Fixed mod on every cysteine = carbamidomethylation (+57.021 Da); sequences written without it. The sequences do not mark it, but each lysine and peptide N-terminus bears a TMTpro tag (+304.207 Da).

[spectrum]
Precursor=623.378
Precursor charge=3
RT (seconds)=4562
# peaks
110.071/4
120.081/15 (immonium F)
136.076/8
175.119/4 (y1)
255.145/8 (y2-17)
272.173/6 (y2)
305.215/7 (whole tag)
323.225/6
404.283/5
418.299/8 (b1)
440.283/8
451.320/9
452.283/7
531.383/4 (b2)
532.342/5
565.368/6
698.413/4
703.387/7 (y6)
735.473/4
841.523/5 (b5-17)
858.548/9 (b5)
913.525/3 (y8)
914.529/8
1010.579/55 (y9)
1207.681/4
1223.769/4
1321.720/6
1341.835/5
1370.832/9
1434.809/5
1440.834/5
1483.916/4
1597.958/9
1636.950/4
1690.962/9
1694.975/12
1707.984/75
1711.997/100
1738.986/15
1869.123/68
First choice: LLNGRPPLGFLNPR
Confidence in the match: 99%
Other candidates: nothing close
Chemical formula: C80[13C]7H143N23[15N]2O20
Monoisotopic mass: 1867.1117 Da
Explained intensity: 24%
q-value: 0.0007
From protein: Tripeptidyl-peptidase 1 (Tpp1, Q9EQV6)
Protein positions: 493-506
Precursor neutral mass: 1867.112 Da

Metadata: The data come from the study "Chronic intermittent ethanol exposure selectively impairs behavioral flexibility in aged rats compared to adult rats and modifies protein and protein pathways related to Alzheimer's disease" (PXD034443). Species sampled: Rattus norvegicus. Conditions of this sample: material: hippocampus; time: aged (70 weeks old at start); tmt mix: ethanol gavage and water gavage rats; fraction: 4. Protease used: trypsin. Tandem mass spectra were obtained on Q Exactive HF.